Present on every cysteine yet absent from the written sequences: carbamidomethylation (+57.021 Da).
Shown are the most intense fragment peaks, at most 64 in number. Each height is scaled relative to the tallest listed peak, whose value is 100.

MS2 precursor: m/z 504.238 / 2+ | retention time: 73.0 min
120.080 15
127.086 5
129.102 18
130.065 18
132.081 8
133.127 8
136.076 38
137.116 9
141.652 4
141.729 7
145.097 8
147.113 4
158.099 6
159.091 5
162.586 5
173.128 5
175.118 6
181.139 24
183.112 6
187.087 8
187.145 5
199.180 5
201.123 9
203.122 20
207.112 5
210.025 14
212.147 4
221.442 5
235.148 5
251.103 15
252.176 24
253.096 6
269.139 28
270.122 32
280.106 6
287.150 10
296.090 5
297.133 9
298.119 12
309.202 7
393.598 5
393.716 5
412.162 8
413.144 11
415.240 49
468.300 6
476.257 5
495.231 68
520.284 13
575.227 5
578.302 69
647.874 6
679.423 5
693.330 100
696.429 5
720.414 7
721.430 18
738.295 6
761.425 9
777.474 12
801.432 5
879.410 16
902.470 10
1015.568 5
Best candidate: QWDYYAR(+6), 99%
Modified residues: a heavy SILAC label on R7
Formula: C41[13C]6H60N12O13
Intensity explained: 52%
Bond coverage: 6 of 6
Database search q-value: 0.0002
Species: Homo sapiens
Fragment annotation: {"181.139": "y1", "252.176": "y2", "415.240": "y3", "578.302": "y4", "693.330": "y5", "879.410": "y6", "235.148": "y2-NH3", "297.133": "b2-H2O", "298.119": "b2-NH3", "412.162": "b3-H2O", "413.144": "b3-NH3", "575.227": "b4-H2O", "738.295": "b5-H2O", "287.150": "a2", "495.231": "precursor-H2O++", "136.076": "immonium Y", "159.091": "immonium W"}

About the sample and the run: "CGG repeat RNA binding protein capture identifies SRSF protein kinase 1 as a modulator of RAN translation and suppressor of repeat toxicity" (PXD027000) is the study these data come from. organism=Homo sapiens. Triplex SILAC HEK293T, PP7-tagged RNA baits captured with PCP-3xFLAG on M2 FLAG beads; on-bead DTT reduction and trypsin digestion; 50 cm PepMap C18 nano-LC, 180 min gradient; Orbitrap Fusion. The sample: strain: HEK293T; material: cells; extract: FLAG pull-down of PP7-tagged RNA. Enzyme used for proteolysis: trypsin. Instrument and fragmentation method: Orbitrap Fusion, HCD.